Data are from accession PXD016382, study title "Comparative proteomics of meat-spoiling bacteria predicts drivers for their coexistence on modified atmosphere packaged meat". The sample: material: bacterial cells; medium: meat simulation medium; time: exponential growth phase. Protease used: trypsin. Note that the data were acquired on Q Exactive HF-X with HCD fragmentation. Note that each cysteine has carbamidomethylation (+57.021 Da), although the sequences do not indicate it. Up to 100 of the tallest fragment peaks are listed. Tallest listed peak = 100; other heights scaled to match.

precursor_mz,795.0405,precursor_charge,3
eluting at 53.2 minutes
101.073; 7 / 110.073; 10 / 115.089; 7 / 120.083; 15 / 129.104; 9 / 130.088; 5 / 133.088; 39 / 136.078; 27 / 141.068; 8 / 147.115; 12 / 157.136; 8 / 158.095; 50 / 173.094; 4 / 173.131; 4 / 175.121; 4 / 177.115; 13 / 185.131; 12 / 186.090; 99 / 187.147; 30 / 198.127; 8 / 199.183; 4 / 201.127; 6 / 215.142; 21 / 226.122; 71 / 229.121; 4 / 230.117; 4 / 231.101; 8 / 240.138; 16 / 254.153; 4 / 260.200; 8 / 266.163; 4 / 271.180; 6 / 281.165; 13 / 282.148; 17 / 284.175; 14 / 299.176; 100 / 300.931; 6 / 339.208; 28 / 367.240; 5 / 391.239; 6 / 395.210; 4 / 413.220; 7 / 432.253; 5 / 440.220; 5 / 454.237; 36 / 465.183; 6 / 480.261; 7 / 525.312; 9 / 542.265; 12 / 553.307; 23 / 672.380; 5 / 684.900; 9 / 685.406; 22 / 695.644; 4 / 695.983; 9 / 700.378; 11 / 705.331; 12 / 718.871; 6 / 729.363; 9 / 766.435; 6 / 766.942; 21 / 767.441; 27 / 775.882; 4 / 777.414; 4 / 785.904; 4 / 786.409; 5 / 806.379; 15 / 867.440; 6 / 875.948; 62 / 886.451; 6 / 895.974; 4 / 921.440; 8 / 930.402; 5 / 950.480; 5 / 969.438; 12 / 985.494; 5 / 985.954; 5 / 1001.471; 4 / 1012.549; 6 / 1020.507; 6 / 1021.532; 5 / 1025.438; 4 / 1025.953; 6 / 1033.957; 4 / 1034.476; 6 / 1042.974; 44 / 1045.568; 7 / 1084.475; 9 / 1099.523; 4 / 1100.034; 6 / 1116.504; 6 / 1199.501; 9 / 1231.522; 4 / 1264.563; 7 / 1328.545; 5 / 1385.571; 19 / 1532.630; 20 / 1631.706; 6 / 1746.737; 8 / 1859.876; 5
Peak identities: 147.12 y1 | 284.18 y2 | 413.22 y3 | 542.27 y4 | 705.33 y5 | 806.38 y6 | 969.44 y7 | 1084.48 y8 | 1199.50 y9 | 1328.55 y10 | 1385.57 y11 | 1532.63 y12 | 1631.71 y13 | 1746.74 y14 | 1042.97 y17^2+ | 1099.52 y18^2+ | 186.09 b2 | 299.18 b3 | 129.10 y1-H2O | 130.09 y1-NH3 | 266.16 y2-H2O | 395.21 y3-H2O | 1033.96 y17-H2O^2+ | 281.17 b3-H2O | 282.15 b3-NH3 | 158.10 a2 | 271.18 a3 | 157.14 int(AI-CO) | 185.13 int(AI) | 198.13 int(PQ-CO) | 201.13 int(ID-CO) | 226.12 int(PQ) | 229.12 int(ID) | 339.21 int(IPQ) | 454.24 int(PQID) | 553.31 int(PQIDV) | 700.38 int(PQIDVF) | 101.07 immonium Q | 110.07 immonium H | 120.08 immonium F | 136.08 immonium Y | 1100.03 y18^2+ M+1
Possible sequences: {"NAIPQIDVFGEDDYTYEEHK": 0.99}
Modifications: none; Elemental formula: C106H151N25O38; Calculated mass: 2382.0652 Da; Share of listed intensity explained: 60%; Protein's organism: Brochothrix thermosphacta; Peptide ends: one end was not made by the enzyme; Residues whose order the peaks leave open: N1-A2, P4-I6